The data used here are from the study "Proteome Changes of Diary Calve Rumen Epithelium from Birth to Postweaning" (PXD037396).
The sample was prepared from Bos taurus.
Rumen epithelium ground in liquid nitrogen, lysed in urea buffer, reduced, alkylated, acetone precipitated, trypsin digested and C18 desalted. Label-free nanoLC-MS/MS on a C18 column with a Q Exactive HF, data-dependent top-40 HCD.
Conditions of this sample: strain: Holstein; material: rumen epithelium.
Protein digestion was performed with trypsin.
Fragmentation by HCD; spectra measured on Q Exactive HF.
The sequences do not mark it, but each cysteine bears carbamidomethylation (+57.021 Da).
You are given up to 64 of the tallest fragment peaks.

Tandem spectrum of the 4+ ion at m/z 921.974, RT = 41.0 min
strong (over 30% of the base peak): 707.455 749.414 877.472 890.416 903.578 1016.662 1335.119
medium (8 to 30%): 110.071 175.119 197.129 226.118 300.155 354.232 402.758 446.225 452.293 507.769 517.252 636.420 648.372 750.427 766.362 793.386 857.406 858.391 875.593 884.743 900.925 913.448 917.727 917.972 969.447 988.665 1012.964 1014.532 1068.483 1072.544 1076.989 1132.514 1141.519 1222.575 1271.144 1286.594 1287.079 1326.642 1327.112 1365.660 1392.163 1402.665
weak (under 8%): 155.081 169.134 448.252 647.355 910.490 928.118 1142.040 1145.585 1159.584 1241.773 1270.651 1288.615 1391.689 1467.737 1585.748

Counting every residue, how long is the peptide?
34 amino acid residues.

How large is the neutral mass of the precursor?
Result 3683.867 Da; calc: (m/z − 1.00728) × 4.

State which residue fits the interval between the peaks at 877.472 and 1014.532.
Observed difference: 137.060. Matching residue: histidine (H). Residue mass: 137.059.

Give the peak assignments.
mz,ion
175.119,y1
448.252,y4
648.372,y6
749.414,y7
877.472,y8
1014.532,y9
507.769,y9(2+)
1145.585,y10
1365.660,y12
1585.748,y14
793.386,y14(2+)
857.406,y15(2+)
900.925,y16(2+)
969.447,y17(2+)
1012.964,y18(2+)
1076.989,y19(2+)
1222.575,y21(2+)
1286.594,y23(2+)
1335.119,y24(2+)
890.416,y24(3+)
928.118,y25(3+)
636.420,b6
707.455,b7
354.232,b7(2+)
402.758,b8(2+)
903.578,b9
452.293,b9(2+)
1016.662,b10
1241.773,b13
1270.651,b24(2+)
1068.483,y19-17(2+)
1132.514,y20-17(2+)
988.665,a10
917.727,prec-17(4+)
155.081,internal PG
169.134,internal PV-28
197.129,internal PV
226.118,internal PGA
110.071,Imm-H
917.972,prec-17(4+) isotope
1271.144,b24(2+) isotope

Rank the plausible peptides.
1. RPGIIVAPVLPGAYQQSHSQGYGYMHQTSLSSVR	confident
Probably mixed in: IETVNESWNALAAPSDK/2 at m/z 922.95, with y4 446.225, y10 1072.544, y12 1288.615, y13 1402.665